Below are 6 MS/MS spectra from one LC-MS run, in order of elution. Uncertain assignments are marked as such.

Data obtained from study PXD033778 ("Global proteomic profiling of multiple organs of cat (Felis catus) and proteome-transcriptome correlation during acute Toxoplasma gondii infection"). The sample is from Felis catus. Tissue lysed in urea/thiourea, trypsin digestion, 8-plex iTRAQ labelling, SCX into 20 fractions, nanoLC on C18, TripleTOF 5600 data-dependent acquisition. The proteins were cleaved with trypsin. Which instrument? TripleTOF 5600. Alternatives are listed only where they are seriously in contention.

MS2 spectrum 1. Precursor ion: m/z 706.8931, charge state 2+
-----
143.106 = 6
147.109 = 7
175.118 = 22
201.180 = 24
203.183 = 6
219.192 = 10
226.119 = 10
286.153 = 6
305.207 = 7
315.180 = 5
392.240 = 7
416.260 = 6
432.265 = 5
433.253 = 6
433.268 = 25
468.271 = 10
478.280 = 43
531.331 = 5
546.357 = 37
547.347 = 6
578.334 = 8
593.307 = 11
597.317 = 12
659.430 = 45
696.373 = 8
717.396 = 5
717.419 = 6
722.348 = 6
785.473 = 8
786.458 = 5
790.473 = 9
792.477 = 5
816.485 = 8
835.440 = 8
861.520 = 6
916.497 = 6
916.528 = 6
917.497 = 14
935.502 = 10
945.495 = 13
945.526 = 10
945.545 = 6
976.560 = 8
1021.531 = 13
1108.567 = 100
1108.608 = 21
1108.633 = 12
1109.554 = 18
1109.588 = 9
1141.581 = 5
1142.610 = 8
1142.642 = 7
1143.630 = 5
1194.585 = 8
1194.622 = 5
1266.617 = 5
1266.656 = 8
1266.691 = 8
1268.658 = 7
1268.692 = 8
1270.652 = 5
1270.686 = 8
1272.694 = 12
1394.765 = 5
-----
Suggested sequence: (itraq8)-YEVWVSAVR (prob. 0.90)
Peak identities:
-----
143.106 = 6 "n/a"
147.109 = 7 "n/a"
175.118 = 22 "y1+"
201.180 = 24 "n/a"
203.183 = 6 "n/a"
219.192 = 10 "n/a"
226.119 = 10 "n/a"
286.153 = 6 "n/a"
305.207 = 7 "n/a"
315.180 = 5 "n/a"
392.240 = 7 "n/a"
416.260 = 6 "n/a"
432.265 = 5 "y4+"
433.253 = 6 "n/a"
433.268 = 25 "n/a"
468.271 = 10 "b1+"
478.280 = 43 "n/a"
531.331 = 5 "y5+"
546.357 = 37 "n/a"
547.347 = 6 "n/a"
578.334 = 8 "n/a"
593.307 = 11 "n/a"
597.317 = 12 "b2+"
659.430 = 45 "n/a"
696.373 = 8 "n/a"
717.396 = 5 "y6+"
717.419 = 6 "n/a"
722.348 = 6 "n/a"
785.473 = 8 "n/a"
786.458 = 5 "n/a"
790.473 = 9 "n/a"
792.477 = 5 "n/a"
816.485 = 8 "y7+"
835.440 = 8 "n/a"
861.520 = 6 "n/a"
916.497 = 6 "n/a"
916.528 = 6 "n/a"
917.497 = 14 "n/a"
935.502 = 10 "n/a"
945.495 = 13 "n/a"
945.526 = 10 "y8+"
945.545 = 6 "n/a"
976.560 = 8 "n/a"
1021.531 = 13 "n/a"
1108.567 = 100 "n/a"
1108.608 = 21 "n/a"
1108.633 = 12 "n/a"
1109.554 = 18 "n/a"
1109.588 = 9 "n/a"
1141.581 = 5 "n/a"
1142.610 = 8 "n/a"
1142.642 = 7 "n/a"
1143.630 = 5 "n/a"
1194.585 = 8 "n/a"
1194.622 = 5 "n/a"
1266.617 = 5 "n/a"
1266.656 = 8 "n/a"
1266.691 = 8 "n/a"
1268.658 = 7 "n/a"
1268.692 = 8 "n/a"
1270.652 = 5 "n/a"
1270.686 = 8 "n/a"
1272.694 = 12 "n/a"
1394.765 = 5 "n/a"
-----

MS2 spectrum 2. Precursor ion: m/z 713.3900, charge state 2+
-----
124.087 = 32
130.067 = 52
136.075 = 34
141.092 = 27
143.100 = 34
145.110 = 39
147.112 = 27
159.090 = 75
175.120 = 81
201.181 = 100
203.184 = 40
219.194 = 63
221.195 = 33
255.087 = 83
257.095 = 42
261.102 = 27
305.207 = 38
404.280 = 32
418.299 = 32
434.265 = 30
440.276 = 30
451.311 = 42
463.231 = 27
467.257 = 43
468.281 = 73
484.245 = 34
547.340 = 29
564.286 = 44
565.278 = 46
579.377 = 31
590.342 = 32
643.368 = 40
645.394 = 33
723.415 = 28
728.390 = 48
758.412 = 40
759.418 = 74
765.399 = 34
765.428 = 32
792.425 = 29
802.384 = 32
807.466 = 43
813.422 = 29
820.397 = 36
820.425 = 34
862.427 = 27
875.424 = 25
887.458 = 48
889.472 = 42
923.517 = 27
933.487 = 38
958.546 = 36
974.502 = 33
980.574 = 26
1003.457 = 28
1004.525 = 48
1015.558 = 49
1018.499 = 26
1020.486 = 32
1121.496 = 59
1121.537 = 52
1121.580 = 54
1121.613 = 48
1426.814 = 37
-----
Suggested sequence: unassigned

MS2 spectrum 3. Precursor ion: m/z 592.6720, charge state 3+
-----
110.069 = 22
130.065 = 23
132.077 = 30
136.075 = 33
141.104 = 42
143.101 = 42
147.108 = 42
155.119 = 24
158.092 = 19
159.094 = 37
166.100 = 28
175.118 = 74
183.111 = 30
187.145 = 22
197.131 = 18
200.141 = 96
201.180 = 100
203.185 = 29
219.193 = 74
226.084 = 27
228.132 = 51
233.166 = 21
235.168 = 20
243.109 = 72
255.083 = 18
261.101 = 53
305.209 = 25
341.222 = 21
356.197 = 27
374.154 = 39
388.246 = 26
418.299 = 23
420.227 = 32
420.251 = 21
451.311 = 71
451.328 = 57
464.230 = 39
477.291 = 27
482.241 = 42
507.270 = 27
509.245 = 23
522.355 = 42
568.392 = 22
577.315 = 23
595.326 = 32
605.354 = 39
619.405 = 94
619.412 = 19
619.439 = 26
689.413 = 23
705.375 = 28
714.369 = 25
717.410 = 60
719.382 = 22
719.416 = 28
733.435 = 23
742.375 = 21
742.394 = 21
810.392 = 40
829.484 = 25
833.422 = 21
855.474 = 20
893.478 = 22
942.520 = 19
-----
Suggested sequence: (itraq8)-DSPLLLQQISAMR (prob. 0.90)
Peak identities:
-----
110.069 = 22 "n/a"
130.065 = 23 "n/a"
132.077 = 30 "n/a"
136.075 = 33 "n/a"
141.104 = 42 "n/a"
143.101 = 42 "n/a"
147.108 = 42 "n/a"
155.119 = 24 "n/a"
158.092 = 19 "y1-NH3+"
159.094 = 37 "n/a"
166.100 = 28 "n/a"
175.118 = 74 "y1+"
183.111 = 30 "n/a"
187.145 = 22 "n/a"
197.131 = 18 "n/a"
200.141 = 96 "n/a"
201.180 = 100 "n/a"
203.185 = 29 "n/a"
219.193 = 74 "n/a"
226.084 = 27 "n/a"
228.132 = 51 "n/a"
233.166 = 21 "n/a"
235.168 = 20 "n/a"
243.109 = 72 "n/a"
255.083 = 18 "n/a"
261.101 = 53 "n/a"
305.209 = 25 "n/a"
341.222 = 21 "n/a"
356.197 = 27 "n/a"
374.154 = 39 "n/a"
388.246 = 26 "n/a"
418.299 = 23 "n/a"
420.227 = 32 "n/a"
420.251 = 21 "n/a"
451.311 = 71 "n/a"
451.328 = 57 "n/a"
464.230 = 39 "y4+"
477.291 = 27 "n/a"
482.241 = 42 "n/a"
507.270 = 27 "b2+"
509.245 = 23 "n/a"
522.355 = 42 "n/a"
568.392 = 22 "n/a"
577.315 = 23 "y5+"
595.326 = 32 "n/a"
605.354 = 39 "n/a"
619.405 = 94 "n/a"
619.412 = 19 "n/a"
619.439 = 26 "n/a"
689.413 = 23 "a4+"
705.375 = 28 "y6+"
714.369 = 25 "n/a"
717.410 = 60 "b4+"
719.382 = 22 "n/a"
719.416 = 28 "n/a"
733.435 = 23 "n/a"
742.375 = 21 "n/a"
742.394 = 21 "n/a"
810.392 = 40 "n/a"
829.484 = 25 "n/a"
833.422 = 21 "y7+"
855.474 = 20 "n/a"
893.478 = 22 "n/a"
942.520 = 19 "n/a"
-----

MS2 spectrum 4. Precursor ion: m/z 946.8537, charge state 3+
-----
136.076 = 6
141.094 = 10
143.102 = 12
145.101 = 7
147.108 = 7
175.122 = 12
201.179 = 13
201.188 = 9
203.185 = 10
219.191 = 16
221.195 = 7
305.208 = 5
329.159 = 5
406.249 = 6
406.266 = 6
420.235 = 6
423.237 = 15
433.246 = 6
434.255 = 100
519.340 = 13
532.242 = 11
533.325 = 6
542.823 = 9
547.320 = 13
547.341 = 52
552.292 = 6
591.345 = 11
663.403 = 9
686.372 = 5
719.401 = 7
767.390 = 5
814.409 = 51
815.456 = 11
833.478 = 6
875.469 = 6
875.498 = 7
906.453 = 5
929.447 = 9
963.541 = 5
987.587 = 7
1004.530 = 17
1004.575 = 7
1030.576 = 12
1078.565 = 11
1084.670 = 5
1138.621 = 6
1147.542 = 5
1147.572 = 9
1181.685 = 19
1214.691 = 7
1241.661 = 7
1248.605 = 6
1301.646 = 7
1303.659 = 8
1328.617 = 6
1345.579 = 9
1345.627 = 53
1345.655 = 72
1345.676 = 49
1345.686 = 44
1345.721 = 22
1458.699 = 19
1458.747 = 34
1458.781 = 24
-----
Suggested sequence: (itraq8)-DIWGVEPSDLQIPPPNLPK(itraq8)D (prob. 0.90)
Peak identities:
-----
136.076 = 6 "n/a"
141.094 = 10 "n/a"
143.102 = 12 "n/a"
145.101 = 7 "n/a"
147.108 = 7 "n/a"
175.122 = 12 "n/a"
201.179 = 13 "n/a"
201.188 = 9 "n/a"
203.185 = 10 "n/a"
219.191 = 16 "n/a"
221.195 = 7 "n/a"
305.208 = 5 "n/a"
329.159 = 5 "n/a"
406.249 = 6 "n/a"
406.266 = 6 "n/a"
420.235 = 6 "b1+"
423.237 = 15 "n/a"
433.246 = 6 "n/a"
434.255 = 100 "n/a"
519.340 = 13 "n/a"
532.242 = 11 "n/a"
533.325 = 6 "b2+"
542.823 = 9 "y7++"
547.320 = 13 "n/a"
547.341 = 52 "n/a"
552.292 = 6 "n/a"
591.345 = 11 "y8++"
663.403 = 9 "y3+"
686.372 = 5 "n/a"
719.401 = 7 "b3+"
767.390 = 5 "n/a"
814.409 = 51 "n/a"
815.456 = 11 "n/a"
833.478 = 6 "n/a"
875.469 = 6 "n/a"
875.498 = 7 "b5+"
906.453 = 5 "n/a"
929.447 = 9 "n/a"
963.541 = 5 "n/a"
987.587 = 7 "y6+"
1004.530 = 17 "b6+"
1004.575 = 7 "n/a"
1030.576 = 12 "n/a"
1078.565 = 11 "n/a"
1084.670 = 5 "n/a"
1138.621 = 6 "n/a"
1147.542 = 5 "n/a"
1147.572 = 9 "n/a"
1181.685 = 19 "y8+"
1214.691 = 7 "n/a"
1241.661 = 7 "n/a"
1248.605 = 6 "n/a"
1301.646 = 7 "n/a"
1303.659 = 8 "b9+"
1328.617 = 6 "n/a"
1345.579 = 9 "n/a"
1345.627 = 53 "n/a"
1345.655 = 72 "n/a"
1345.676 = 49 "n/a"
1345.686 = 44 "n/a"
1345.721 = 22 "n/a"
1458.699 = 19 "n/a"
1458.747 = 34 "n/a"
1458.781 = 24 "n/a"
-----

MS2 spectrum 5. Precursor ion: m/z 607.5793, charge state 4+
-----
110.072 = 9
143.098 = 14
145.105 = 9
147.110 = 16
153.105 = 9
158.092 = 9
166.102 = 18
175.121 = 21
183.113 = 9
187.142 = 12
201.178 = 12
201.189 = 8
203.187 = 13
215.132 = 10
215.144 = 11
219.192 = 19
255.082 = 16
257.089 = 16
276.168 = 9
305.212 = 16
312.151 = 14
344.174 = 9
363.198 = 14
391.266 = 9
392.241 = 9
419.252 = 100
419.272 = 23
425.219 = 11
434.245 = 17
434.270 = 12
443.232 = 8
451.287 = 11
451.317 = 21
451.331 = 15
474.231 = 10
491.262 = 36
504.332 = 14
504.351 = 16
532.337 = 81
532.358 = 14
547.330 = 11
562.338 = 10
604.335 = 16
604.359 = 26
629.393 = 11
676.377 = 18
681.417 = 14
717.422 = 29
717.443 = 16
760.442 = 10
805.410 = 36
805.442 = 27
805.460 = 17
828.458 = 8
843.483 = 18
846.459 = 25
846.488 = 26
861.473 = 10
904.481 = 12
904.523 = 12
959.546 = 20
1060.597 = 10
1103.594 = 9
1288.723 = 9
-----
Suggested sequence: (itraq8)-ELEEVVTSAVQQETEK(itraq8) (prob. 0.90)
Peak identities:
-----
110.072 = 9 "n/a"
143.098 = 14 "n/a"
145.105 = 9 "n/a"
147.110 = 16 "n/a"
153.105 = 9 "n/a"
158.092 = 9 "n/a"
166.102 = 18 "n/a"
175.121 = 21 "n/a"
183.113 = 9 "n/a"
187.142 = 12 "n/a"
201.178 = 12 "n/a"
201.189 = 8 "n/a"
203.187 = 13 "n/a"
215.132 = 10 "n/a"
215.144 = 11 "n/a"
219.192 = 19 "n/a"
255.082 = 16 "n/a"
257.089 = 16 "n/a"
276.168 = 9 "n/a"
305.212 = 16 "intact tag"
312.151 = 14 "n/a"
344.174 = 9 "n/a"
363.198 = 14 "n/a"
391.266 = 9 "n/a"
392.241 = 9 "n/a"
419.252 = 100 "n/a"
419.272 = 23 "n/a"
425.219 = 11 "n/a"
434.245 = 17 "b1+"
434.270 = 12 "n/a"
443.232 = 8 "n/a"
451.287 = 11 "n/a"
451.317 = 21 "y1+"
451.331 = 15 "n/a"
474.231 = 10 "n/a"
491.262 = 36 "n/a"
504.332 = 14 "n/a"
504.351 = 16 "n/a"
532.337 = 81 "n/a"
532.358 = 14 "n/a"
547.330 = 11 "b2+"
562.338 = 10 "y2-H2O+"
604.335 = 16 "n/a"
604.359 = 26 "n/a"
629.393 = 11 "n/a"
676.377 = 18 "b3+"
681.417 = 14 "y3+"
717.422 = 29 "n/a"
717.443 = 16 "n/a"
760.442 = 10 "n/a"
805.410 = 36 "b4+"
805.442 = 27 "n/a"
805.460 = 17 "n/a"
828.458 = 8 "n/a"
843.483 = 18 "n/a"
846.459 = 25 "n/a"
846.488 = 26 "n/a"
861.473 = 10 "n/a"
904.481 = 12 "b5+"
904.523 = 12 "n/a"
959.546 = 20 "n/a"
1060.597 = 10 "n/a"
1103.594 = 9 "n/a"
1288.723 = 9 "n/a"
-----

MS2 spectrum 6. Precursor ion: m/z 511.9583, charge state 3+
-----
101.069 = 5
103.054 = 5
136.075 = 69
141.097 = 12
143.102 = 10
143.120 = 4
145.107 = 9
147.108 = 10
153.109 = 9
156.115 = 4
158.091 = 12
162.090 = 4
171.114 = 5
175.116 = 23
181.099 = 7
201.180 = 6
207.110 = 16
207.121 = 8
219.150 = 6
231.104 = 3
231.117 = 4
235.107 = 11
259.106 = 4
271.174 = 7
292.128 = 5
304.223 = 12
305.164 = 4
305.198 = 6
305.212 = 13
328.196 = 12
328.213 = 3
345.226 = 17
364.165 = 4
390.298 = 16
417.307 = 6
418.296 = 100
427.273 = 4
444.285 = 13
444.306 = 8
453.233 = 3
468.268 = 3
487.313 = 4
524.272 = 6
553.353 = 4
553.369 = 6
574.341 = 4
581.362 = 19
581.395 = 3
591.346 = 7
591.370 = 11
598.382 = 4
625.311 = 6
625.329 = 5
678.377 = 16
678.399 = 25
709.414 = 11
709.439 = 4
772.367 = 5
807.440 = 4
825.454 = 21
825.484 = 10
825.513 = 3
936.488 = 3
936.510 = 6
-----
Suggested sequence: (itraq8)-LYQFSFVGLR (prob. 0.99)
Peak identities:
-----
101.069 = 5 "imm(Q)"
103.054 = 5 "n/a"
136.075 = 69 "imm(Y)"
141.097 = 12 "n/a"
143.102 = 10 "n/a"
143.120 = 4 "n/a"
145.107 = 9 "n/a"
147.108 = 10 "n/a"
153.109 = 9 "n/a"
156.115 = 4 "n/a"
158.091 = 12 "y1-NH3+"
162.090 = 4 "n/a"
171.114 = 5 "n/a"
175.116 = 23 "y1+"
181.099 = 7 "n/a"
201.180 = 6 "n/a"
207.110 = 16 "n/a"
207.121 = 8 "n/a"
219.150 = 6 "n/a"
231.104 = 3 "n/a"
231.117 = 4 "n/a"
235.107 = 11 "int. FS"
259.106 = 4 "n/a"
271.174 = 7 "y2-NH3+"
292.128 = 5 "int. YQ"
304.223 = 12 "n/a"
305.164 = 4 "n/a"
305.198 = 6 "n/a"
305.212 = 13 "intact tag"
328.196 = 12 "y3-NH3+"
328.213 = 3 "n/a"
345.226 = 17 "y3+"
364.165 = 4 "n/a"
390.298 = 16 "a1+"
417.307 = 6 "n/a"
418.296 = 100 "b1+"
427.273 = 4 "y4-NH3+"
444.285 = 13 "y4+"
444.306 = 8 "n/a"
453.233 = 3 "n/a"
468.268 = 3 "n/a"
487.313 = 4 "n/a"
524.272 = 6 "n/a"
553.353 = 4 "n/a"
553.369 = 6 "a2+"
574.341 = 4 "y5-NH3+"
581.362 = 19 "b2+"
581.395 = 3 "n/a"
591.346 = 7 "n/a"
591.370 = 11 "y5+"
598.382 = 4 "n/a"
625.311 = 6 "n/a"
625.329 = 5 "n/a"
678.377 = 16 "n/a"
678.399 = 25 "y6+"
709.414 = 11 "b3+"
709.439 = 4 "n/a"
772.367 = 5 "n/a"
807.440 = 4 "y7-H2O+"
825.454 = 21 "y7+"
825.484 = 10 "n/a"
825.513 = 3 "n/a"
936.488 = 3 "y8-NH3+"
936.510 = 6 "n/a"
-----